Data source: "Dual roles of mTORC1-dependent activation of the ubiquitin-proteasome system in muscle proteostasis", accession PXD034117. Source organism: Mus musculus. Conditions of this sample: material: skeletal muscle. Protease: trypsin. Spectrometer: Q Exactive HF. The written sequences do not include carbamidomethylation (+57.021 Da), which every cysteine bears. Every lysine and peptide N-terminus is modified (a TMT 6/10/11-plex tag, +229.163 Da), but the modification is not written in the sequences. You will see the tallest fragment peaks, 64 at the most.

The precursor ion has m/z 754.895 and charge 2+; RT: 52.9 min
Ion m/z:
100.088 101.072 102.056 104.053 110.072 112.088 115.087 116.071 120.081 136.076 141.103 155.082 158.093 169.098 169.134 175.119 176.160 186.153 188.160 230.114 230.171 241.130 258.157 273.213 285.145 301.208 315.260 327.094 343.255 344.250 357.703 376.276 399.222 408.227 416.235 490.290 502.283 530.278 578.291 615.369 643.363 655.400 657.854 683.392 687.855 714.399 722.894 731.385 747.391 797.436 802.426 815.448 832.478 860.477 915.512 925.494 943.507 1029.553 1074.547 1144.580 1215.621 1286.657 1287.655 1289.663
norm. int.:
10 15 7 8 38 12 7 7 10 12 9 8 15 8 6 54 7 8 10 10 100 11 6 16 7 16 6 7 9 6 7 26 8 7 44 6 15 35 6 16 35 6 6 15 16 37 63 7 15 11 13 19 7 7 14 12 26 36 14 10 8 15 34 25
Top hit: ADNLATQMLM[Oxidation]R
How sure: 0.90
Alternatives: ADNLATQM[Oxidation]LMR (prob. 0.05)
PTMs: oxidation on M10 | Theoretical neutral mass: 1507.7690 Da | Bond coverage: 9 of 10 | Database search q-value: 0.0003 | Neutral mass: 1507.775 Da
Explained peaks for the leading candidate: 175.119 (y1); 301.208 (b1); 416.235 (b2); 530.278 (b3); 643.363 (b4); 714.399 (b5); 815.448 (b6); 943.507 (b7); 1074.547 (b8); 158.093 (y1-NH3); 258.157 (y2-CH4SO); 731.385 (y6-CH4SO); 802.426 (y7-CH4SO); 1029.553 (y9-CH4SO); 1144.580 (y10-CH4SO); 797.436 (b6-H2O); 925.494 (b7-H2O); 273.213 (a1); 502.283 (a3); 615.369 (a4); 915.512 (a7); 722.894 (precursor-CH4SO++); 101.072 (imm Q); 104.053 (imm M); 112.088 (imm R-NH3); 230.171 (whole tag)